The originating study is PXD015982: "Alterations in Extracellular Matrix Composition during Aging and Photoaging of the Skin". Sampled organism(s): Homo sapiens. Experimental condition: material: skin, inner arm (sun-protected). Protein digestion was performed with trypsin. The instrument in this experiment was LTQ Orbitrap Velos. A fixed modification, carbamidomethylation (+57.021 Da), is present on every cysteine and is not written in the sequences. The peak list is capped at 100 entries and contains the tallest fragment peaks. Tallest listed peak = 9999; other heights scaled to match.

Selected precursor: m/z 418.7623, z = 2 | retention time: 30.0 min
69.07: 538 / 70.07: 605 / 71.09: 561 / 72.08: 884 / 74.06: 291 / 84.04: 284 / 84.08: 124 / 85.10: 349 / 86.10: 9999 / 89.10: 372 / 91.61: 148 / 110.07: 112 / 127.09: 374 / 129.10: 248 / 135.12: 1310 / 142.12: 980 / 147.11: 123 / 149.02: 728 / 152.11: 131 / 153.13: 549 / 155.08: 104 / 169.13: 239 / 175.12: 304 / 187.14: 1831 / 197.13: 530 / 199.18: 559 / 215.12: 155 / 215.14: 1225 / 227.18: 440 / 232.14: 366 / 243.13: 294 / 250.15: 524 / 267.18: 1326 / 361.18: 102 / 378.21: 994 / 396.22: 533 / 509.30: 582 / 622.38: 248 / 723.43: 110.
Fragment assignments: 153.13 y1 +K[+6.0201]; 267.18 y2 +N; 622.38 y5 +ELL; 723.43 y6 +T; 215.14 b2 +IT; 135.12 y1-H2O; 250.15 y2-NH3; 197.13 b2-H2O; 187.14 a2; 199.18 int(LL-CO); 227.18 int(LL); 243.13 int(EL); 74.06 immonium T; 84.04 immonium E-H2O; 86.10 immonium L/I
Putative peptide: ITELLNK[+6.0201]
Certainty: 0.50
Other contenders: ITELINK[+6.0201] (0.50)